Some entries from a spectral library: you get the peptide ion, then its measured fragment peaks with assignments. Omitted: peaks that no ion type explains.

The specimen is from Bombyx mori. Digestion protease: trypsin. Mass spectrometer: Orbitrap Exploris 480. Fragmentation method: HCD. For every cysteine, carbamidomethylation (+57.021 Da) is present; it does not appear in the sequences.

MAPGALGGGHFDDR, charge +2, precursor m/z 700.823
155.082 / 0.33 internal-PG
175.090 / 0.21 a2
175.120 / 0.28 y1
203.085 / 0.07 b2
226.119 / 0.75 internal-APG
290.146 / 0.42 y2
339.203 / 0.13 internal-PGAL
405.173 / 0.05 y3
428.199 / 0.05 b5
430.686 / 0.09 y8^2
487.231 / 0.08 y9^2
522.745 / 0.05 y10^2
551.257 / 0.12 y11^2
552.243 / 0.09 y4
590.781 / 0.05 y12-18^2
591.274 / 0.05 y12-17^2
599.784 / 0.65 y12^2
635.302 / 0.05 y13^2
689.303 / 0.07 y5
746.320 / 0.09 y6
803.345 / 0.21 y7
843.341 / 0.04 y8-17
860.366 / 1.00 y8
973.451 / 0.40 y9
1044.489 / 0.14 y10
1101.510 / 0.33 y11
1198.560 / 0.23 y12
Match probability: 99%

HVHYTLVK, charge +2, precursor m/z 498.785
110.071 / 0.96 immonium H
129.102 / 1.00 y1-18
130.087 / 0.38 y1-17
136.076 / 0.72 immonium Y
147.113 / 0.49 y1
209.140 / 0.59 a2
237.135 / 0.27 b2
246.181 / 0.11 y2
301.129 / 0.11 internal-HY
310.651 / 0.08 b5-18^2
319.655 / 0.12 b5^2
356.185 / 0.15 b3-18
402.179 / 0.08 internal-HYT
460.314 / 0.07 y4
515.262 / 0.10 internal-HYTL
620.294 / 0.11 b5-18
638.306 / 0.11 b5
733.382 / 0.08 b6-18
751.387 / 0.12 b6
760.431 / 0.26 y6
Match probability: 99%